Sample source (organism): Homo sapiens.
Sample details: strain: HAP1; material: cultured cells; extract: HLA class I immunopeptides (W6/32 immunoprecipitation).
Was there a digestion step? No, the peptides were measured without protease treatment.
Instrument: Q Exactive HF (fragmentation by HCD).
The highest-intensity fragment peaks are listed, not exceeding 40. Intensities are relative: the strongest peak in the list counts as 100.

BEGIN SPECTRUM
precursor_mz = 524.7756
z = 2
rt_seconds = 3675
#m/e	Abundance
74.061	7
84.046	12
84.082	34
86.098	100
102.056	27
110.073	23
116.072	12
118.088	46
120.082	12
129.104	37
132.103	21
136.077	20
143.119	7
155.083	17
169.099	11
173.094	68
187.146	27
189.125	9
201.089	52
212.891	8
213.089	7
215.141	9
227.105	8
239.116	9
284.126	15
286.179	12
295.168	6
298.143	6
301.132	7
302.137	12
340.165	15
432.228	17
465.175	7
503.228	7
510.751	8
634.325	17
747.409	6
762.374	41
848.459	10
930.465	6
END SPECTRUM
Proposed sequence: AETITTHYL 0.99
Mods: none | Chemical formula: C47H73N11O16 | Bonds covered: 6 of 8 | Precursor neutral mass: 1047.537 Da | Order not fixed by the main ion series: A1-E2
Matched peaks: 132.103 y1; 295.168 y2; 432.228 y3; 634.325 y5; 747.409 y6; 848.459 y7; 201.089 b2; 302.137 b3; 284.126 b3-H2O; 173.094 a2; 187.146 internal-TI-CO; 215.141 internal-TI; 239.116 internal-TH; 301.132 internal-HY; 340.165 internal-TTH; 503.228 internal-TTHY; 74.061 Imm-T; 84.046 Imm-E-H2O; 86.098 Imm-L/I; 102.056 Imm-E; 110.073 Imm-H; 136.077 Imm-Y